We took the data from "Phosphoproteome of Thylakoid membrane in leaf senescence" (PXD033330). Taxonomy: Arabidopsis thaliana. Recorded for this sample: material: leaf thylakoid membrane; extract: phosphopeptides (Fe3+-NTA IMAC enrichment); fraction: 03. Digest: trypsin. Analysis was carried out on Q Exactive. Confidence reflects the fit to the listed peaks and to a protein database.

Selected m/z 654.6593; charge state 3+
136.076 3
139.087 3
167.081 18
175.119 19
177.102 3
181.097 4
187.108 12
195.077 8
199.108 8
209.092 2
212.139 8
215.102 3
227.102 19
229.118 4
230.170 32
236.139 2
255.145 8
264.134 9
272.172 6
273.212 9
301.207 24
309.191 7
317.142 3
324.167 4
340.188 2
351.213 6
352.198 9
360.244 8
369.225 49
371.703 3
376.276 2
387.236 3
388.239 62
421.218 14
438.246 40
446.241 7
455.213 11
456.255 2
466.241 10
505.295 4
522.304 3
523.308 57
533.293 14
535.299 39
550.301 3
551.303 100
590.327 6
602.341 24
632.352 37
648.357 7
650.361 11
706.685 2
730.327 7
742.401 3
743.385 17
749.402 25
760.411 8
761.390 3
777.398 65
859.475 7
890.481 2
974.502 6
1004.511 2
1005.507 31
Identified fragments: y1+ +R at 175.12, y2+ +P at 272.17, y3+ +P at 369.23, y5++ +PS[Phospho] at 317.14, y6+ +P at 730.33, b1+ +[TMT6plex]-A at 301.21, b2+ +S at 388.24, b3+ +Y at 551.30, b4+ +P at 648.36, b5+ +E at 777.40, b6+ +I at 890.48, b7+ +D at 1005.51, y2-NH3+ at 255.15, y3-H2O+ at 351.21, y3-NH3+ at 352.20, y4-H3PO4+ at 438.25, y5-H3PO4+ at 535.30, y6-H3PO4+ at 632.35, y7-H3PO4+ at 760.41, y8-H3PO4+ at 859.48, y9-H3PO4+ at 974.50, b3-H2O+ at 533.29, a1+ at 273.21, a2+ at 360.24, a3+ at 523.31, a5+ at 749.40, DV-CO internal at 187.11, PE-CO internal at 199.11, PE-H2O internal at 209.09, DV internal at 215.10, PE internal at 227.10, ID internal at 229.12, PEI internal at 340.19, PEID internal at 455.21, immonium Y at 136.08, intact tag at 230.17
Ranking: {"[TMT6plex]-ASYPEIDVQPPS[Phospho]PPR": "firm, 99%"}
Modified residues: a TMT 6/10/11-plex tag on the N-terminus and phosphorylation on S12
Formula: C82[13C]4H134N20[15N]O29P
Explained intensity: 80%
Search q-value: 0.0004
Neutral mass: 1960.956 Da